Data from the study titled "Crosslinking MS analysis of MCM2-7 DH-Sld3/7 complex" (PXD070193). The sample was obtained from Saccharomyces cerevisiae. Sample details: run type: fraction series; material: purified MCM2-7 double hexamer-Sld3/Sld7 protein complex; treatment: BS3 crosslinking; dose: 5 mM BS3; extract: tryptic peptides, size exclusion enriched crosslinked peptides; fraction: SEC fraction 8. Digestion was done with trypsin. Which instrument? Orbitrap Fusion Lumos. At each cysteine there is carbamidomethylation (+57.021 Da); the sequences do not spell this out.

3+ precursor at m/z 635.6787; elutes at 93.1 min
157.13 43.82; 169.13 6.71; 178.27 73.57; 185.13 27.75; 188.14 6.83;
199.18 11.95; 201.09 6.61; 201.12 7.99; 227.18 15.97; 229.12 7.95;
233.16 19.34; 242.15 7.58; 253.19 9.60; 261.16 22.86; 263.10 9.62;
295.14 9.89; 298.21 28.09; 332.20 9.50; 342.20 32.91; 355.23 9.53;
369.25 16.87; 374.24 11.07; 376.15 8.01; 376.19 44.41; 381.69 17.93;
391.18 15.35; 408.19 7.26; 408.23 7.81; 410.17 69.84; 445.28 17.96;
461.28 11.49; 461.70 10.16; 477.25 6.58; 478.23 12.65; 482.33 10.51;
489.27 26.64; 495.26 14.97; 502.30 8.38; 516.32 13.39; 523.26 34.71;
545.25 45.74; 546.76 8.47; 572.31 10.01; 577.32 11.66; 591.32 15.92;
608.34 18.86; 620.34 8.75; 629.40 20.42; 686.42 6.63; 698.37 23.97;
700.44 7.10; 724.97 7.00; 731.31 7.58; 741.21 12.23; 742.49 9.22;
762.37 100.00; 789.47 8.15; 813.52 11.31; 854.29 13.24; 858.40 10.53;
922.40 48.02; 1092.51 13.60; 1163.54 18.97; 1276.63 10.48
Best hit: AILALFLAK(+42.01)CPEEM(+15.99)LK
P(correct): 90%
Modifications: acetylation on K9 and oxidation on M14; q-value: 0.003; Protein's organism: Saccharomyces cerevisiae; Precursor neutral mass: 1904.014 Da
Peak identities: 157.13 a2, 185.13 b2, 298.21 b3, 332.20 internal-ALF, 355.23 internal-LAK(+42.01), 369.25 b4, 374.24 internal-LFL, 381.69 y6++, 445.28 internal-LALF, 461.70 y7++, 482.33 b5, 502.30 internal-FLAK(+42.01), 546.76 y8++, 629.40 b6, 698.37 y6-CH4SO, 742.49 b7, 762.37 y6, 813.52 b8, 858.40 y7-CH4SO, 922.40 y7, 1092.51 y8, 1163.54 y9, 1276.63 y10